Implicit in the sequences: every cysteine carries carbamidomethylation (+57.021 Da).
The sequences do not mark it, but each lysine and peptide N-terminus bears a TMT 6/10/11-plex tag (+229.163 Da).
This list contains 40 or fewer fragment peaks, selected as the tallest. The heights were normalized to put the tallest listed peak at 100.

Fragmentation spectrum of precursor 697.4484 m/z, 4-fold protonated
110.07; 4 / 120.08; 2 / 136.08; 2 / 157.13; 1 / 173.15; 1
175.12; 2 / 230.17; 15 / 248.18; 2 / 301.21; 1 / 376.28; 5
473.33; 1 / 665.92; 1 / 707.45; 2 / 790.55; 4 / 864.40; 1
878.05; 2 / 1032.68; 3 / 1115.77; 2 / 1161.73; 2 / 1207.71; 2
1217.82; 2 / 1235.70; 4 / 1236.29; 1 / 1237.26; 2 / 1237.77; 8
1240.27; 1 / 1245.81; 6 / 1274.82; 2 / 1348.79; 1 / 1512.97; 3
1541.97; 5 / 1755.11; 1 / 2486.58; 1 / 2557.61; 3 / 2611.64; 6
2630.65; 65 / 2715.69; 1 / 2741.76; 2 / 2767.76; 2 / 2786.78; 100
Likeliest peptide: ATKKEPAVLELEGKK
Estimated probability: 90%
Modifications: only the fixed ones
Molecular formula: C113[13C]20H229N24[15N]5O33
Intensity explained: 57%
Bond coverage: 8 of 14
Source protein: Adenylyl cyclase-associated protein 1 (CAP1, Q01518)
Protein positions: 314-328
Neutral mass: 2785.764 Da
Order not fixed by the main ion series: T2-E5, P6-A7, L11-E12, G13-K14
Fragment ions: 230.17 is whole tag, 301.21 is b1, 376.28 is y1, 707.45 is b7^2+, 790.55 is y3, 878.05 is b10^2+, 1032.68 is y5, 1161.73 is y6, 1217.82 is a5, 1245.81 is b5, 1274.82 is y7, 1512.97 is b8, 1541.97 is y10, 1755.11 is b10, 2486.58 is y14, 2786.78 is p

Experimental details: The sample under study is from Homo sapiens. Peptides were produced with trypsin as the protease. Spectrometer: Q Exactive HF-X. These are deconvoluted peaks, so an ion of higher charge, the precursor included, can appear at its 1+ m/z.